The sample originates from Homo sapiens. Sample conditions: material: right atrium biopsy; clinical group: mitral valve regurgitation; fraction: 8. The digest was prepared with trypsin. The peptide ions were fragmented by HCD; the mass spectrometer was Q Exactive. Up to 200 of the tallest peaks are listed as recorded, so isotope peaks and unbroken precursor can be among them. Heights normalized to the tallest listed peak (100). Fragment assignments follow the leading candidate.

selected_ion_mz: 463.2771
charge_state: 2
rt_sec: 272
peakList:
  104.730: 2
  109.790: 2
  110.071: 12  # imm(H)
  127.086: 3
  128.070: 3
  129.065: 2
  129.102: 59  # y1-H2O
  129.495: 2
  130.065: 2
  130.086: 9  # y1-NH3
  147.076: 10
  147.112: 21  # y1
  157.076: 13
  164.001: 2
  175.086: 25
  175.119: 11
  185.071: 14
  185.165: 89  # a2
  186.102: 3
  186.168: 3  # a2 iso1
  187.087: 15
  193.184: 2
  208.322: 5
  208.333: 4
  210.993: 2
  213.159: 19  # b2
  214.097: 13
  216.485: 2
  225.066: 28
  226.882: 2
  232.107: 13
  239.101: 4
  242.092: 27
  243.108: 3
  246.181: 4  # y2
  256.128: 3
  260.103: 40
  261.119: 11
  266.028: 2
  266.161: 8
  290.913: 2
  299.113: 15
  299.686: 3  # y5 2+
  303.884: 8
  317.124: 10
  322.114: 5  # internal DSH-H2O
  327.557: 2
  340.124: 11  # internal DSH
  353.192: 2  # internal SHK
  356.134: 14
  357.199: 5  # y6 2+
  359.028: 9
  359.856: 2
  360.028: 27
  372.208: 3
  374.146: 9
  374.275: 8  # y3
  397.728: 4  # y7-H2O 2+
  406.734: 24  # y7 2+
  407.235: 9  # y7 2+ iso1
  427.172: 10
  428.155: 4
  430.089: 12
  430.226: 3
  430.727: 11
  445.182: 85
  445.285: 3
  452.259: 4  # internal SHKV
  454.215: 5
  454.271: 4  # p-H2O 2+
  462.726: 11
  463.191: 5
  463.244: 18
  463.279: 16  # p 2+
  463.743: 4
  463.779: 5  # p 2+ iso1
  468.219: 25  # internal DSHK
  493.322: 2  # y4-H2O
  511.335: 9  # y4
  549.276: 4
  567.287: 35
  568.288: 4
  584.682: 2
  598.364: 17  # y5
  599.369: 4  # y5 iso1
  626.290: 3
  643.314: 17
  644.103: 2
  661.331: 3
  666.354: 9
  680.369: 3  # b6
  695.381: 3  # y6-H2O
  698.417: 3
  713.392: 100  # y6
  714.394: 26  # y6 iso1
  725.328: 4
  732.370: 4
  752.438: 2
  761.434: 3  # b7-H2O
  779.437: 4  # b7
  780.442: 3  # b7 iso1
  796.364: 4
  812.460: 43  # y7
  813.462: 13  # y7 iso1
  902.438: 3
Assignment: IVDSHKVK
Confidence: very high
Modified residues: none
Elemental formula: C41H72N12O12
Theoretical neutral mass: 924.5393 Da
Share of listed intensity explained: 47%
Protein match: Focal adhesion kinase 1 (PTK2, Q05397)
Organism: Homo sapiens
Measured neutral mass: 924.540 Da